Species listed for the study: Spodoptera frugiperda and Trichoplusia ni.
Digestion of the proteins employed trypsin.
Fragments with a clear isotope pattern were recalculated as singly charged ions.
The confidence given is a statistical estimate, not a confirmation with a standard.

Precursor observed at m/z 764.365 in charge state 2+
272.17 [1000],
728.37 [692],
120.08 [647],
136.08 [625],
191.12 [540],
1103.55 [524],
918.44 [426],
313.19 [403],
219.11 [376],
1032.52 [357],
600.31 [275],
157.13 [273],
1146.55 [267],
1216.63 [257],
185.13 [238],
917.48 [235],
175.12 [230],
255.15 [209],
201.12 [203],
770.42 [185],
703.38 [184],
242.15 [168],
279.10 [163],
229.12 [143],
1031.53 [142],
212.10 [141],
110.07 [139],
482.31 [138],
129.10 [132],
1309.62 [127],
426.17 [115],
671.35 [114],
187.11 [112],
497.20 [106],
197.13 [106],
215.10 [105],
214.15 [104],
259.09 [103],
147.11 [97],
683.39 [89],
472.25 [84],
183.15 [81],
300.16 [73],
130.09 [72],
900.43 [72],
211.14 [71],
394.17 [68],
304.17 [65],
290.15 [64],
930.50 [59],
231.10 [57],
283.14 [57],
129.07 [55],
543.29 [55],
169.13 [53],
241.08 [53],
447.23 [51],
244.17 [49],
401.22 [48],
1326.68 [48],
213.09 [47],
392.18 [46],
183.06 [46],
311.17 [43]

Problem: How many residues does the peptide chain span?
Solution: The peptide has 14 residues.

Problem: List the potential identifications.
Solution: AFYDLW[Trp->Kynurenin]GAGAAEPR
Confidence: high

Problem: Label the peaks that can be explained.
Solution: 120.08 = immonium F | 129.07 = internal GA | 136.08 = immonium Y | 175.12 = y1 | 191.12 = a2 | 201.12 = internal DL-CO | 219.11 = b2 | 229.12 = internal DL | 255.15 = y2-NH3 | 272.17 = y2 | 279.10 = internal YD | 304.17 = internal LW[Trp->Kynurenin] | 392.18 = internal YDL | 401.22 = y3 | 426.17 = internal FYD | 472.25 = y4 | 497.20 = b4 | 543.29 = y5 | 600.31 = y6 | 671.35 = y7 | 728.37 = y8 | 900.43 = y9-H2O | 918.44 = y9 | 1031.53 = y10 | 1146.55 = y11 | 1309.62 = y12